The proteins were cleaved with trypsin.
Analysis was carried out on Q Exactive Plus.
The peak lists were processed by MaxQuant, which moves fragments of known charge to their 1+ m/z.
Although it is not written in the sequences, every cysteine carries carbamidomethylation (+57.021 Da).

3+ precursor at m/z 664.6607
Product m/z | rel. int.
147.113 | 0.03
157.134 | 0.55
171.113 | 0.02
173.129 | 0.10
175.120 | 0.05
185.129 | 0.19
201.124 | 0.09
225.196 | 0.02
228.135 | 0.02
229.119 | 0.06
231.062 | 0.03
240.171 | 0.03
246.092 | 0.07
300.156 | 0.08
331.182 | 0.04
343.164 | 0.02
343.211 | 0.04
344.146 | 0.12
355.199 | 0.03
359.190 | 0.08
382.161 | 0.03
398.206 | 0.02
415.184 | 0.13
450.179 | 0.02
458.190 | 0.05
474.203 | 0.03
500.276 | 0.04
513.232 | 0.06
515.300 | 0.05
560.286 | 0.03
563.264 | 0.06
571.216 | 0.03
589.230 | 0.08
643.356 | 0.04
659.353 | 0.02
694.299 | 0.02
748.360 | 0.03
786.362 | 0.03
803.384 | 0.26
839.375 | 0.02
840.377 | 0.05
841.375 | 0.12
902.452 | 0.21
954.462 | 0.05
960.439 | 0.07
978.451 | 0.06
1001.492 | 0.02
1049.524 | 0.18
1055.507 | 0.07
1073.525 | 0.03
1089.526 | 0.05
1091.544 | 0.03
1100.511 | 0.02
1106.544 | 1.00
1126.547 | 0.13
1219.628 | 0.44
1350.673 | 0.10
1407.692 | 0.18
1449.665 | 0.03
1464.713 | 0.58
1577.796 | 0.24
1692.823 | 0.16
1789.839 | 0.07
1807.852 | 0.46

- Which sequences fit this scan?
  ALDDLGGMIGFVCQRPDK (prob. 0.99)

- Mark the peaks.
  147.113 y1, 157.134 a2, 171.113 internal LG, 185.129 b2, 201.124 internal LD-CO, 228.135 internal LGG, 229.119 internal LD, 231.062 internal DD, 246.092 internal GGM, 300.156 b3, 343.164 internal DLGG, 344.146 internal LDD, 359.190 y3, 415.184 b4, 515.300 y4, 643.356 y5, 786.362 y6-NH3, 803.384 y6, 902.452 y7, 1049.524 y8, 1089.526 y9-NH3, 1106.544 y9, 1219.628 y10, 1350.673 y11, 1407.692 y12, 1464.713 y13, 1577.796 y14, 1692.823 y15, 1789.839 y16-H2O, 1807.852 y16

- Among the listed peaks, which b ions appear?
  b2, b3 and b4.